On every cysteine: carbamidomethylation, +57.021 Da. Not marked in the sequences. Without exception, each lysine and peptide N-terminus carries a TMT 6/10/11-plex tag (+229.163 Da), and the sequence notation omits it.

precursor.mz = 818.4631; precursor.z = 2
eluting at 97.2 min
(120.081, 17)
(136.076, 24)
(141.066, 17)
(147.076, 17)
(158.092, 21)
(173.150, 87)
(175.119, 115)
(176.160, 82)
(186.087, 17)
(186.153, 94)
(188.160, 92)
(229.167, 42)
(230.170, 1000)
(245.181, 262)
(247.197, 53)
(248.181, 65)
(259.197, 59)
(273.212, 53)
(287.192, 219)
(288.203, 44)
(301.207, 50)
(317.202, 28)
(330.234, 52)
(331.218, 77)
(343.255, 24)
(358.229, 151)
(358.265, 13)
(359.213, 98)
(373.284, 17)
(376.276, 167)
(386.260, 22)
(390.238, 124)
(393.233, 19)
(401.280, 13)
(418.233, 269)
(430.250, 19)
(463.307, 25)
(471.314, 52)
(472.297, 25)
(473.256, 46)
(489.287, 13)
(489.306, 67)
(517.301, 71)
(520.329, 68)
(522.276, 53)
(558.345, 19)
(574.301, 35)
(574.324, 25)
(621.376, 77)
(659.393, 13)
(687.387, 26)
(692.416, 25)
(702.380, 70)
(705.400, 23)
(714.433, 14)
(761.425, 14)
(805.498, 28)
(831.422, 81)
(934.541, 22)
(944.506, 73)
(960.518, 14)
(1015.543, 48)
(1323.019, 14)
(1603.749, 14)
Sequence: GMVGQELATGSK [0.99]
Modifications: only the fixed ones
Elemental formula: C64[13C]8H124N16[15N]2O22S
Monoisotopic mass: 1634.9067 Da
Mass error: +3.0 ppm
Matched intensity: 55%
Bond coverage: 11 of 11
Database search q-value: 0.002
Cleavage: one end was not made by the enzyme
Order not fixed by the main ion series: none
Fragment matches:
376.28 → y(1)
463.31 → y(2)
520.33 → y(3)
621.38 → y(4)
692.42 → y(5)
805.50 → y(6)
934.54 → y(7)
287.19 → b(1)
418.23 → b(2)
517.30 → b(3)
574.32 → b(4)
702.38 → b(5)
831.42 → b(6)
944.51 → b(7)
1015.54 → b(8)
358.27 → y(1)-H2O
259.20 → a(1)
390.24 → a(2)
489.31 → a(3)
230.17 → tag ion

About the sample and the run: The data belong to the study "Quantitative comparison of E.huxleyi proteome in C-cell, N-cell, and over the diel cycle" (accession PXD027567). Species: Emiliania huxleyi. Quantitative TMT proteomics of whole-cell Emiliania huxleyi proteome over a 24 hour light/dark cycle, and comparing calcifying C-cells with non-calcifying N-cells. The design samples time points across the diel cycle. Peptides were generated by digestion with trypsin. Acquisition details: instrument Q Exactive HF, fragmentation HCD.